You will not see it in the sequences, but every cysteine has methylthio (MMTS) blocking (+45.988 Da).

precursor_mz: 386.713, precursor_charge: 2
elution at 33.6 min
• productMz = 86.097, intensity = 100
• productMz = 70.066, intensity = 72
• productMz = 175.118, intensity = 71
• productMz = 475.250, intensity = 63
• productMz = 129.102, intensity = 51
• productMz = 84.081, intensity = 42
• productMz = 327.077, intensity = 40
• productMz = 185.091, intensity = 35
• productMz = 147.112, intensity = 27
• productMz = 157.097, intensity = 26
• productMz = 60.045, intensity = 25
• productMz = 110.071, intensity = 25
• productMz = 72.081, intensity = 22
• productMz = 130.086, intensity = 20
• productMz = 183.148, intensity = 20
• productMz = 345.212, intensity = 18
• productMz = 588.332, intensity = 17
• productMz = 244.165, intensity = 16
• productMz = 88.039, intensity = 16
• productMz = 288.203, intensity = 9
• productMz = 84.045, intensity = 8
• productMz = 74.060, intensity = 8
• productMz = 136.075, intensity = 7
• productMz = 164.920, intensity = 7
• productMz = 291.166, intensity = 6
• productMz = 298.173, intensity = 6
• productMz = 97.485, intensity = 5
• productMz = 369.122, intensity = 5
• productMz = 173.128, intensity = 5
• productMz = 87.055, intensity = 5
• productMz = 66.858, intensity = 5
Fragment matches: 147.112 (y1), 291.166 (y3), 475.250 (y5), 588.332 (y6), 185.091 (b2), 298.173 (b3), 129.102 (y1-H2O), 130.086 (y1-NH3), 60.045 (a1), 157.097 (a2), 70.066 (imm(P)), 84.081 (imm(K-NH3)), 86.097 (imm(L/I))
ID: SPLPSSGK [near certain]
PTMs: none
Formula: C33H57N9O12
Monoisotopic mass: 771.4127 Da
Backbone bonds with an ion: 4 of 7
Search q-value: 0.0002
Protein's organism: Saccharomyces cerevisiae
Stretches of unproven order: S1-P2, P4-S5, S6-G7

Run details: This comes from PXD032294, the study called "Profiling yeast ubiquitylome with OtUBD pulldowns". Sample organism: Saccharomyces cerevisiae. The enzyme used for digestion was trypsin. Measured on Q Exactive.